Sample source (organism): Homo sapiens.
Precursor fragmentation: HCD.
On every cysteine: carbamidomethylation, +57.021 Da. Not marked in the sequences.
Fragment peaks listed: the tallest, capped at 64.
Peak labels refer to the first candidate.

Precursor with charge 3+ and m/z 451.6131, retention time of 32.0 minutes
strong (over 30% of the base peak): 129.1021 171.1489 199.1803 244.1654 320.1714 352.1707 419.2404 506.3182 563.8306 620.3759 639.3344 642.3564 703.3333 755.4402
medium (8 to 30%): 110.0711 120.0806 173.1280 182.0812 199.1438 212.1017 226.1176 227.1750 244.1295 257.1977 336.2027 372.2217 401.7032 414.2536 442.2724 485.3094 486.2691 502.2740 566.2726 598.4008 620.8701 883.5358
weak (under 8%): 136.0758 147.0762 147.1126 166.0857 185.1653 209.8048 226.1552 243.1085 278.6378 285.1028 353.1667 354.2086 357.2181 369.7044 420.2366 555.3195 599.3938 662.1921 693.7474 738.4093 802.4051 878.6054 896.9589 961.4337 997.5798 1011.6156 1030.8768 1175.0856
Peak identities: y1 at 147.1126, y2 at 244.1654, y3 at 372.2217, y4 at 486.2691, y6 at 642.3564, y7 at 755.4402, y8 at 883.5358, y8++ at 442.2724, y9++ at 506.3182, y10++ at 563.8306, y11++ at 620.3759, b2 at 227.1750, y1-H2O at 129.1021, y2-H2O at 226.1552, y7-NH3 at 738.4093, y10-NH3++ at 555.3195, a2 at 199.1803, internal LDKK at 485.3094
Best candidate: LLDKKIGVNQPK
Match probability: 0.99
Mods: none
Precursor mass error: -0.9 ppm
Species: Homo sapiens
Order not fixed by the main ion series: G7-V8